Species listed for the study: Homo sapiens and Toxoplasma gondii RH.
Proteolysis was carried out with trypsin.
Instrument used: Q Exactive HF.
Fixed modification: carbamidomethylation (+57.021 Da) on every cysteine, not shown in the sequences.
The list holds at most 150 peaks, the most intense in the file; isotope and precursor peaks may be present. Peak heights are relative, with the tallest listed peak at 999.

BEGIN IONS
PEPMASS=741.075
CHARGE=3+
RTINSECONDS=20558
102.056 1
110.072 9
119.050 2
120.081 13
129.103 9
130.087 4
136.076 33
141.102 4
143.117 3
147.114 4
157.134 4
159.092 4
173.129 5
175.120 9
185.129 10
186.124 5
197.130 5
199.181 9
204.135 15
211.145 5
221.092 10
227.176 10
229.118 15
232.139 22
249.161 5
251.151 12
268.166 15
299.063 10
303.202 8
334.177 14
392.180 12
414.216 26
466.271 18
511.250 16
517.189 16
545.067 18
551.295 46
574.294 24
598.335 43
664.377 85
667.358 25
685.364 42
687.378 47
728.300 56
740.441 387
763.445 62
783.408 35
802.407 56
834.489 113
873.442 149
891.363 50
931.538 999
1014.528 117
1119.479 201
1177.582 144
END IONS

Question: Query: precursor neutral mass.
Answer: M = (m/z − 1.00728) × 3 = 2220.203 Da.

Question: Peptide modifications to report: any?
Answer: Modifications to report: none.

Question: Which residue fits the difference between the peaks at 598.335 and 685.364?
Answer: The spacing comes out at 87.029. That corresponds to serine (S), residue mass 87.032.

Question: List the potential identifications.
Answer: LHYLASLTDYIPAVLATGFR - confident

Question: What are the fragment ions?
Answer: y1 = 175.120, y5 = 551.295, y6 = 664.377, y7 = 763.445, y8 = 834.489, y9 = 931.538, y9^2+ = 466.271, b2 = 251.151, b3 = 414.216, b5 = 598.335, b6 = 685.364, b9 = 1014.528, b10 = 1177.582, b6-18 = 667.358, b6-18^2+ = 334.177, LA-28 internal = 157.134, LA internal = 185.129, IP internal = 211.145, PAV internal = 268.166, DYI internal = 392.180, immonium H = 110.072, immonium F = 120.081, immonium Y = 136.076

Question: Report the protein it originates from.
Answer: Sel-1 repeat domain-containing protein (BN1205_098750, B6K956, Toxoplasma gondii), residues 191 to 210.